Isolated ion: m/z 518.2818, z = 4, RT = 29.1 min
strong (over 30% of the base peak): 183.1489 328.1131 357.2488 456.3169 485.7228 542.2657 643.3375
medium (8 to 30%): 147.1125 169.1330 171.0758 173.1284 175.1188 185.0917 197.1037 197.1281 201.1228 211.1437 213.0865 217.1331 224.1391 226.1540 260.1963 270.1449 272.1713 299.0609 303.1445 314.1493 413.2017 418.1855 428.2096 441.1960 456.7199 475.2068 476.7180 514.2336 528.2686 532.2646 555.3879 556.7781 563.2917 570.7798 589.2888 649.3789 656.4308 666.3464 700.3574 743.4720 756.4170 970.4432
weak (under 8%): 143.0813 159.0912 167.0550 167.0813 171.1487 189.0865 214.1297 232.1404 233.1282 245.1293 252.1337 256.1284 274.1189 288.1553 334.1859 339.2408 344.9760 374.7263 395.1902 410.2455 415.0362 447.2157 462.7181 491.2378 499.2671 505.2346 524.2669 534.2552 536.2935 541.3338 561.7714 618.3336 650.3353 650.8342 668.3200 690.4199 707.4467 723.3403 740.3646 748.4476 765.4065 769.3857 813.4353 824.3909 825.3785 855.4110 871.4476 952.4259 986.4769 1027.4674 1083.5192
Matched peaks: y1 +K (147.1125), y2 +L (260.1963), y3 +P (357.2488), y4 +V (456.3169), y5 +V (555.3879), y6 +T (656.4308), b3 +RTC[Carbamidomethyl] (418.1855), b5 +PK (643.3375), b7 +PD (855.4110), b7^2+ (428.2096), b8 +D (970.4432), b8^2+ (485.7228), b9 +L (1083.5192), b9^2+ (542.2657), y3-H2O (339.2408), b8-H2O (952.4259), b8-H2O^2+ (476.7180), int. STV-H2O (270.1449), int. STV (288.1553), int. PDD (328.1131), int. PDDL (441.1960), int. PKPDDL (666.3464)
Peptide: RTC[Carbamidomethyl]PKPDDLPFSTVVPLK
Confidence: 99%
Modifications: carbamidomethylation on C3 | Elemental formula: C93H152N24O27S | Calculated mass: 2069.0979 Da | Precursor error: +0.1 ppm | Matched intensity: 40% | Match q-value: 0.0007 | Species: Homo sapiens | Neutral mass: 2069.098 Da | Residues the ladder does not order: R1-C3, P4-K5, P6-D7, P10-S12

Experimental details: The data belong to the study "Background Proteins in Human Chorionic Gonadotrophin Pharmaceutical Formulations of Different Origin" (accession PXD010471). The sample was sourced from Homo sapiens. Protease: trypsin. Which instrument and fragmentation? Q Exactive and HCD.